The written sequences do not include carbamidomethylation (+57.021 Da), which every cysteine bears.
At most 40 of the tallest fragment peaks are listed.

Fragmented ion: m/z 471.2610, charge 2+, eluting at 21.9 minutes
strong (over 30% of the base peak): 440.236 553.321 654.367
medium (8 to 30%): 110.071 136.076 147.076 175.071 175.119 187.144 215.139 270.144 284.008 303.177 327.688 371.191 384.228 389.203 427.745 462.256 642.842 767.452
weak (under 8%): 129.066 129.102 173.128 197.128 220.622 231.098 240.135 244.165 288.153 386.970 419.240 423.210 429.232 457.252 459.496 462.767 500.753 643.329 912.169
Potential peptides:
1) SSLTIHQR (confidence 50%)
2) SSLTLHQR (confidence 50%)
Assignments (top candidate):
110.071	H immonium
147.076	a2+
175.071	b2+
175.119	y1+
187.144	int LT-CO
197.128	int LT-H2O
215.139	int LT
270.144	b3-H2O+
288.153	b3+
303.177	y2+
327.688	y5++
371.191	b4-H2O+
384.228	y6++
389.203	b4+
423.210	y3-NH3+
427.745	y7++
440.236	y3+
462.256	parent-H2O++
553.321	y4+
654.367	y5+
767.452	y6+

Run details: The material is from Homo sapiens. The proteins underwent trypsin digestion. Fragmentation was done with HCD.